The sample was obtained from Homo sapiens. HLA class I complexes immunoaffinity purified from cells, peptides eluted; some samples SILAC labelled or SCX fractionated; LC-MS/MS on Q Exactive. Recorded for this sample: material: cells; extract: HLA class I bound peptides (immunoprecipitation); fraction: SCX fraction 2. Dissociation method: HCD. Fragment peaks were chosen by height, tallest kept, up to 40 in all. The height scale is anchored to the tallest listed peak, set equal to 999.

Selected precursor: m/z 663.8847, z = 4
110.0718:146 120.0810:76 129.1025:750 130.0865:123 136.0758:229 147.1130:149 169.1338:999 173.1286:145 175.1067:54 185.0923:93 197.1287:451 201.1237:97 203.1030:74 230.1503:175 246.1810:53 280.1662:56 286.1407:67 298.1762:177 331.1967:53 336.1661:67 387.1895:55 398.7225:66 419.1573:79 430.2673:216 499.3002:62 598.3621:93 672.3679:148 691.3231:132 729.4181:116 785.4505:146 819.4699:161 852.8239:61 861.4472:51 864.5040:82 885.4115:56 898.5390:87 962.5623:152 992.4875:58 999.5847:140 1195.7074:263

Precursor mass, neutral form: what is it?
By the relation M = (m/z − 1.00728) × 4, M is 2651.510 Da.

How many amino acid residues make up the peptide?
25 residues.

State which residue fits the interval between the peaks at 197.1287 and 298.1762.
For a gap of 101.0475, the match is threonine (T), with residue mass 101.0477.

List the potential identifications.
PVTTTTKPVTTTTKPVTIINQPSVK (0.99)

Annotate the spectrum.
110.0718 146 n/a
120.0810 76 n/a
129.1025 750 y(1)-H2O
130.0865 123 y(1)-NH3
136.0758 229 n/a
147.1130 149 y(1)
169.1338 999 a(2)
173.1286 145 int. VT-CO
175.1067 54 int. TT-CO
185.0923 93 int. PS
197.1287 451 b(2)
201.1237 97 int. VT
203.1030 74 int. TT
230.1503 175 int. TK
246.1810 53 y(2)
280.1662 56 b(3)-H2O
286.1407 67 n/a
298.1762 177 b(3)
331.1967 53 int. TTK
336.1661 67 n/a
387.1895 55 n/a
398.7225 66 n/a
419.1573 79 n/a
430.2673 216 y(4)
499.3002 62 n/a
598.3621 93 y(11)^2
672.3679 148 y(6)
691.3231 132 n/a
729.4181 116 b(7)
785.4505 146 y(7)
819.4699 161 y(23)^3
852.8239 61 n/a
861.4472 51 n/a
864.5040 82 y(16)^2
885.4115 56 n/a
898.5390 87 y(8)
962.5623 152 y(18)^2
992.4875 58 n/a
999.5847 140 y(9)
1195.7074 263 y(11)

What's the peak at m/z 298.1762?
m/z 298.1762, ion b(3), the first 3 residues (PVT), charge 1+.

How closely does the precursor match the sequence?
Calculation gives m/z 663.8850, hence an error of -0.5 ppm.

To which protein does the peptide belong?
Collagen alpha-3(VI) chain (COL6A3, P12111), residues 2882 to 2906.